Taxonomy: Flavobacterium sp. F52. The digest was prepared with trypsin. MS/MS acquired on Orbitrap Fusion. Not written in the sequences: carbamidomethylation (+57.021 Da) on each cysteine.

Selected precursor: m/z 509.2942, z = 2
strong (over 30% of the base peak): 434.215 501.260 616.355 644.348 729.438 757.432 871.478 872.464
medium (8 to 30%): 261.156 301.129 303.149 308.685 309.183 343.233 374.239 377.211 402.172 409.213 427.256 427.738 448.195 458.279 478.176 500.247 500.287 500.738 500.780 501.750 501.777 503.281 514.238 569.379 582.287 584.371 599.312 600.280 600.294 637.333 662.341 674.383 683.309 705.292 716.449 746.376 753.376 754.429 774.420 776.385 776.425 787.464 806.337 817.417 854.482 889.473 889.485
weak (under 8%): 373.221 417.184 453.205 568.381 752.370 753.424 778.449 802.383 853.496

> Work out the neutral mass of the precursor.
Evaluating 2 × (m/z − 1.00728) gives 1016.574 Da.

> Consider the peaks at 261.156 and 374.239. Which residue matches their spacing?
The residue matching the gap of 113.083 is leucine or isoleucine (L/I), residue mass 113.084.

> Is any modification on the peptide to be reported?
Nope.

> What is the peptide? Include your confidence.
YRNPIINK [fairly high]

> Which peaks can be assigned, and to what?
m/z 261.16: y2
m/z 374.24: y3
m/z 584.37: y5
m/z 434.22: b3
m/z 644.35: b5
m/z 757.43: b6
m/z 871.48: b7
m/z 303.15: b2-NH3
m/z 417.18: b3-NH3
m/z 514.24: b4-NH3
m/z 616.36: a5
m/z 729.44: a6
m/z 500.29: p-H2O++
m/z 500.78: p-NH3++

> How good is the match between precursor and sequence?
The calculated m/z comes out at 509.2956, for an error of -2.8 ppm.

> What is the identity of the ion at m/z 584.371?
m/z 584.371 corresponds to y5, i.e. the last 5 residues (PIINK), charge 1+.

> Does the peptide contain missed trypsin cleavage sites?
The missed-cleavage count is 1, with no cut after R2.

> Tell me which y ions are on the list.
y2, y3 and y5.